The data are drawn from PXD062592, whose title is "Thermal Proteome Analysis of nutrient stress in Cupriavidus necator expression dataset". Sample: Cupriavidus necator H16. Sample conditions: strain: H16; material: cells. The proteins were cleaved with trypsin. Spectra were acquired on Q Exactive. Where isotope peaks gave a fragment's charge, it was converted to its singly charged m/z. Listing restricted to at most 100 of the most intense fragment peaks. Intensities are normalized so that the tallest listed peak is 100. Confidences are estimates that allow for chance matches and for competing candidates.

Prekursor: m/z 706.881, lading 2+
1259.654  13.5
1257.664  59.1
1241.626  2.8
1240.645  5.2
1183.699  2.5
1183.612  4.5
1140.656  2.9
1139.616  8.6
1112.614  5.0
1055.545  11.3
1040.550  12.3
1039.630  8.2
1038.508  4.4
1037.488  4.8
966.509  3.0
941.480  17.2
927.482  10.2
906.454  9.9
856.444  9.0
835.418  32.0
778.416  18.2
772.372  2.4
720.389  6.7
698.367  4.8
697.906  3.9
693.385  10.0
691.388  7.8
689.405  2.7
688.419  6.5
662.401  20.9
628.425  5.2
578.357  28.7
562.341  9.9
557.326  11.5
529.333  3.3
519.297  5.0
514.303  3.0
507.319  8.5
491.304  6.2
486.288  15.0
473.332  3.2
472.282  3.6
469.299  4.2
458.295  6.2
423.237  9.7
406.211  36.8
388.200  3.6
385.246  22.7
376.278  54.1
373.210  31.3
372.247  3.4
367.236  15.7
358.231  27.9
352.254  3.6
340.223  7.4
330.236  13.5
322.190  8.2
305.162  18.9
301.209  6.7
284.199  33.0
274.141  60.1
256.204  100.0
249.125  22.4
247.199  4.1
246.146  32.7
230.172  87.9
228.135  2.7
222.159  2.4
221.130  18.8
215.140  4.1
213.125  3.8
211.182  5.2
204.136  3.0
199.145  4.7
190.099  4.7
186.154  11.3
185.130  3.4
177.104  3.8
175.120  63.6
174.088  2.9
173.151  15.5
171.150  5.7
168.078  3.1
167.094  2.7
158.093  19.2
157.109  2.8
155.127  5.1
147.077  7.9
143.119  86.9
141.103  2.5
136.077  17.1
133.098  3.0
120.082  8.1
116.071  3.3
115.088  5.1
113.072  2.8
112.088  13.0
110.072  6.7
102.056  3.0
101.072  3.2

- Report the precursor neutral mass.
  1411.747 Da = 2 × (m/z − 1.00728).

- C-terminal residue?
  Lysine (K)

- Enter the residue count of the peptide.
  Its length is 8 residues.

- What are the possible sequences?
  (+229.16)-QQAYDAMK(+229.16)
Chance of being right: 99%
Not ruled out: n/a

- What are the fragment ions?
  101.072  imm(Q)
136.077  imm(Y)
230.172  tag ion
330.236  a1
358.231  b1
376.278  y1
458.295  a2
486.288  b2
507.319  y2
529.333  a3
557.326  b3
578.357  y3
693.385  y4
698.367  prec-NH3++
720.389  b4
835.418  b5
856.444  y5
906.454  b6
927.482  y6
1037.488  b7
1038.508  y7-NH3
1055.545  y7

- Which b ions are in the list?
  b1, b2, b3, b4, b5, b6 and b7.

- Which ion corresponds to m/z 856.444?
  The signal at m/z 856.444 is annotated y5: the last 5 residues (YDAMK), charge 1+.

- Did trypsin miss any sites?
  There are none.